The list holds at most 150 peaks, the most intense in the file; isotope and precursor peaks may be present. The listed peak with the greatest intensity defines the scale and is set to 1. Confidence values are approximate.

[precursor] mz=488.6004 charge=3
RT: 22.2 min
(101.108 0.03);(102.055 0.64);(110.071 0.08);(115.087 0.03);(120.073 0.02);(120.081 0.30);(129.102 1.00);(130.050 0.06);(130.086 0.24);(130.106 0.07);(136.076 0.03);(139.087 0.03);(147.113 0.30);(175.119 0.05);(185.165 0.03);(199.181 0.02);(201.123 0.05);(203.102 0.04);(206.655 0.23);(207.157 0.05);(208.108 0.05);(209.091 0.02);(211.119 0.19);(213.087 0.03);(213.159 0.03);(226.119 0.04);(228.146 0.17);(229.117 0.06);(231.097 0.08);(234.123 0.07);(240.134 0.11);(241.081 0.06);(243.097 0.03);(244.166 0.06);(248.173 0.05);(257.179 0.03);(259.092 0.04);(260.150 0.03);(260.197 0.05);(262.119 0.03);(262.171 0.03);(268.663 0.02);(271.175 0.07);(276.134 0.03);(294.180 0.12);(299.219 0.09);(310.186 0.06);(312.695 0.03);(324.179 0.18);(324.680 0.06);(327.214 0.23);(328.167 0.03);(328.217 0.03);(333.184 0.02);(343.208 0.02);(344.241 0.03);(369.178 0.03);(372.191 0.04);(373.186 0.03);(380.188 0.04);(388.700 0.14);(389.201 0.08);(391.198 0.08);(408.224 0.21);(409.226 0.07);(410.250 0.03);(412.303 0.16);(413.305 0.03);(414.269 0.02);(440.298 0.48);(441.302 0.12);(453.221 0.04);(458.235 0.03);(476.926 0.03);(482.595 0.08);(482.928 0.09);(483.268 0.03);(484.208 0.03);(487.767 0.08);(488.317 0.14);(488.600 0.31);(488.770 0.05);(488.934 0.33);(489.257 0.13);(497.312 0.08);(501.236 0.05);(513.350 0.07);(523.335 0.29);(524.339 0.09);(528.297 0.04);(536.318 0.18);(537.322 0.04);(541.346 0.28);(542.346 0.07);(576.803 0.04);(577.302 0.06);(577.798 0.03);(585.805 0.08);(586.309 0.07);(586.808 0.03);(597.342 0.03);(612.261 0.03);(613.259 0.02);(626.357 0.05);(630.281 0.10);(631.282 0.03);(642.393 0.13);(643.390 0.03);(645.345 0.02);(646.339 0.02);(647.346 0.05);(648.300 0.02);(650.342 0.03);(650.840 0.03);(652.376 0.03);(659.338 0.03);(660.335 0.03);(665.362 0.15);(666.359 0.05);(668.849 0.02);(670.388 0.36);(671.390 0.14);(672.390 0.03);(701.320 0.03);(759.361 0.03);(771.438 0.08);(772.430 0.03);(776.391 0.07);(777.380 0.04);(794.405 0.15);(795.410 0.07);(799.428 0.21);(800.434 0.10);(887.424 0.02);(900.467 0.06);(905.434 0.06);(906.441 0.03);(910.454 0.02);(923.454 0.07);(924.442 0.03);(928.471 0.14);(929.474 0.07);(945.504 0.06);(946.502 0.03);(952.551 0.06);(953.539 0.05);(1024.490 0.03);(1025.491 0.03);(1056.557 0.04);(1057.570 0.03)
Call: ARVITEEEKNFK (very high, 99%)
Chemical formula: C64H106N18O21; Precursor mass error: +0.9 ppm; Share of listed intensity explained: 77%; Bonds covered: 10 of 11; Protein: Large ribosomal subunit protein eL13 (RPL13, P26373); Residues: 166-177; Order not shown by the fragments: A1-R2
Interpreted peaks:
129.10  y1-H2O
102.06  immonium E
440.30  b4
670.39  b6
488.93  p+++ M+1
488.60  p+++
147.11  y1
120.08  immonium F
523.34  b5-H2O
541.35  b5
130.09  y1-NH3
327.21  b3
408.22  y3
799.43  b7
211.12  b2-NH3
536.32  y4
324.18  y5-H2O++
228.15  b2
412.30  a4
794.41  y6
665.36  y5
388.70  y6-H2O++
928.47  b8
671.39  b6 M+1
642.39  a6
294.18  y2
441.30  b4 M+1
800.43  b7 M+1
524.34  b5-H2O M+1
482.93  p-NH3+++
299.22  a3
482.60  p-H2O+++
771.44  a7
389.20  y6-H2O++ M+1
231.10  TE internal
391.20  y3-NH3
585.81  b10++
542.35  b5 M+1
271.18  b5++
795.41  y6 M+1
776.39  y6-H2O
409.23  y3 M+1
929.47  b8 M+1
586.31  b10++ M+1
513.35  a5
923.45  y7
234.12  NF-CO internal
130.11  y1-H2O M+1
324.68  y5-H2O++ M+1
905.43  y7-H2O
310.19  b3-NH3
241.08  EE-H2O internal
577.30  b10-NH3++
647.35  y5-H2O
453.22  y7-H2O++
1056.56  b9
576.80  b10-H2O++
537.32  y4 M+1
259.09  EE internal
777.38  y6-NH3
203.10  TE-CO internal
185.17  VI-CO internal
328.22  b3 M+1
101.11  immonium K
1025.49  y8 M+1
1024.49  y8
262.12  NF internal
262.17  b5-H2O++
413.31  a4 M+1
672.39  b6 M+2
213.09  TE-H2O internal
650.34  b11-H2O++
260.15  y4-NH3++
652.38  b6-H2O
650.84  b11-H2O++ M+1
659.34  b11++
906.44  y7-H2O M+1
213.16  VI internal
577.80  b10-NH3++ M+1
586.81  b10++ M+2
333.18  y5++
268.66  y4++
910.45  b8-H2O

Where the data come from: Biological source: Homo sapiens. The study examines PRMT5, a symmetric arginine dimethyltransferase, and its interacting nuclear and mitochondrial proteins in human cells, and evaluates arginine methylation of these partners. Proteins were subjected to digestion with trypsin. The peptide ions were fragmented by HCD; the mass spectrometer was Orbitrap Exploris 240.